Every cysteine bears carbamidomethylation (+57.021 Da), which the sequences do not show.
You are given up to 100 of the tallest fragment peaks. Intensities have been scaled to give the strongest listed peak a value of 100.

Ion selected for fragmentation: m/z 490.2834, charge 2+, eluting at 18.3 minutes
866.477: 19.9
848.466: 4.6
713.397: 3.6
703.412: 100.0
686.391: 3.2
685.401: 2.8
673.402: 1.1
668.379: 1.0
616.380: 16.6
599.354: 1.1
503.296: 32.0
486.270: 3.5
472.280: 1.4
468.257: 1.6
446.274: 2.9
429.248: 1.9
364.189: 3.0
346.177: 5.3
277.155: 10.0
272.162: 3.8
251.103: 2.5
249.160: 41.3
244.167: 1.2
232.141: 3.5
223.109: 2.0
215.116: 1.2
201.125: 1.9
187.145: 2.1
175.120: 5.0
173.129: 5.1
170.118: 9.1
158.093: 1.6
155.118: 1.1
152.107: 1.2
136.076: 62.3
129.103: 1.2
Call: LYSLGK(hib)GR, 90%
Mods: hydroxyisobutyrylation on K6; Molecular formula: C44H74N12O13; Backbone bonds with an ion: 7 of 7; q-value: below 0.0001; Order not shown by the fragments: none
Labelled peaks: y1 = 175.120, y2 = 232.141, y3 = 446.274, y4 = 503.296, y5 = 616.380, y6 = 703.412, y7 = 866.477, b2 = 277.155, b3 = 364.189, y1-NH3 = 158.093, y2-NH3 = 215.116, y3-NH3 = 429.248, y4-NH3 = 486.270, y5-NH3 = 599.354, y6-H2O = 685.401, y6-NH3 = 686.391, y7-H2O = 848.466, b3-H2O = 346.177, a2 = 249.160, internal SL-CO = 173.129, internal SL = 201.125, internal YS-CO = 223.109, internal GK(hib)-CO = 244.167, internal YS = 251.103, internal GK(hib) = 272.162, internal SLGK(hib) = 472.280, imm Y = 136.076

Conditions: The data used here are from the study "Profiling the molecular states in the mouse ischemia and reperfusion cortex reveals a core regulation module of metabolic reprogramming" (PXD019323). Origin (species): Mus musculus. Digestion: trypsin. MS2 spectra: HCD, acquired on Q Exactive Plus.